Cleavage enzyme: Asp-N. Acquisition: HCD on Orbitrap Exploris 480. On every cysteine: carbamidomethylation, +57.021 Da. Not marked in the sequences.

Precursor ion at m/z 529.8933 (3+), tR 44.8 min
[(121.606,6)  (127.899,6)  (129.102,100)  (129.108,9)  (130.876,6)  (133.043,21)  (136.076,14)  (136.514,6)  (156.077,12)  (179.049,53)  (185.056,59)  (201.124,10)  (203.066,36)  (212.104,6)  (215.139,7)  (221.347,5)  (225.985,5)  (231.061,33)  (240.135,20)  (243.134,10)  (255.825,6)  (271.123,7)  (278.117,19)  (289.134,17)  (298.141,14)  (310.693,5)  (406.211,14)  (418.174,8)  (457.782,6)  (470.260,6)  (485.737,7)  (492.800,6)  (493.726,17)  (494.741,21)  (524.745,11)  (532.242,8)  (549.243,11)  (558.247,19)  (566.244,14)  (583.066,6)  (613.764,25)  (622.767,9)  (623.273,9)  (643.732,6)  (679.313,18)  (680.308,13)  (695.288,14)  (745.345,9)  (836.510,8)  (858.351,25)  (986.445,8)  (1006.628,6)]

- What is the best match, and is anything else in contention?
  #1 DDIEEKYECKVC	very high, 99%

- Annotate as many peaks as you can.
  {"179.049": "y1", "203.066": "a2", "231.061": "b2", "613.764": "y9-H2O^2", "858.351": "y6", "133.043": "immonium C(cam)", "558.247": "y8^2", "278.117": "y2", "679.313": "y10^2", "289.134": "internal CK", "493.726": "y7^2", "566.244": "y4", "695.288": "y5", "406.211": "y3", "136.076": "immonium Y", "549.243": "y8-H2O^2", "243.134": "internal IE", "623.273": "y9^2 13C", "622.767": "y9^2", "986.445": "y7", "418.174": "internal ECK", "215.139": "internal IE-CO"}

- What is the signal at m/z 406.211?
  m/z 406.211 represents y3, namely the last 3 residues (KVC), charge 1+.

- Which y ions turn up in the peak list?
  y1, y2, y3, y4, y5, y6, y7, y8, y9 and y10.